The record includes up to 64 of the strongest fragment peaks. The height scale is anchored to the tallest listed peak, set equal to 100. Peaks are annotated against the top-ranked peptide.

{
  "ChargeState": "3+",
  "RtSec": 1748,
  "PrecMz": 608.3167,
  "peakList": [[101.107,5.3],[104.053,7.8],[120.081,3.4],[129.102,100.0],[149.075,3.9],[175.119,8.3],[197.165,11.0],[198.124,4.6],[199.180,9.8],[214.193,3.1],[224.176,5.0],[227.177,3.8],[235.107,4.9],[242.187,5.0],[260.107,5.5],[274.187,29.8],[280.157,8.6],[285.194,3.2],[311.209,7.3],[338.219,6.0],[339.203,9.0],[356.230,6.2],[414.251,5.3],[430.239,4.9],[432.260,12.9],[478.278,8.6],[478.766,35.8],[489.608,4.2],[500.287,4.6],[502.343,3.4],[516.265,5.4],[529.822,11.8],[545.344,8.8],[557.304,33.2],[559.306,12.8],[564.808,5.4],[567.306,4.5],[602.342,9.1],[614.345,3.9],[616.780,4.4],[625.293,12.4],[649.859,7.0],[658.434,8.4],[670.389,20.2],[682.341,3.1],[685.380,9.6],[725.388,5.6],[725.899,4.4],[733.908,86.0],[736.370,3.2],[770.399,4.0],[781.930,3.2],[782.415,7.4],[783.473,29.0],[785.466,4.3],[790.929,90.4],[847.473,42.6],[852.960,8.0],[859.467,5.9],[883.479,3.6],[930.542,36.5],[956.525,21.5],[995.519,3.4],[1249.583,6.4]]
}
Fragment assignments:
| m/z | ion |
|---|---|
| 101.11 | imm K |
| 120.08 | imm F |
| 129.10 | y1-H2O+ |
| 199.18 | a2+ |
| 227.18 | b2+ |
| 478.28 | y4+ |
| 616.78 | y11-NH3++ |
| 625.29 | y11++ |
| 736.37 | y6+ |
| 1249.58 | y11+ |
Proposed sequence: LLSFLPSNNTEEPPHK
Certainty: 0.90
Formula: C82H127N21O26; Monoisotopic mass: 1821.9261 Da; Error: +1.2 ppm; Matched intensity: 18%; Bonds covered: 4 of 15; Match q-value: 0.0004; From protein: Carboxyl transferase (Amuc_0201, B2UM96); Residues: 245-260; Taxon: Akkermansia muciniphila; Observed mass: 1821.928 Da; Stretches of unproven order: S3-L5, P6-T10, P13-K16
Likely also present: GVKFLLPADVR, 2+, precursor 607.87. Ions: y1+ 175.12, y2+ 274.19, b3+ 285.19, b4+ 432.26, b5+ 545.34, y5+ 557.30, b6+ 658.43, y6+ 670.39, y7+ 783.47, y8+ 930.54

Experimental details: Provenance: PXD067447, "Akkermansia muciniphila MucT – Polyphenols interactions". organism=Akkermansia muciniphila ATCC BAA-835. Conditions of this sample: strain: MucT (ATCC BAA-835); material: cells; medium: basal medium; treatment: vehicle control; time: 21 h. The protease used was trypsin. Measured on Orbitrap Exploris 480 (HCD).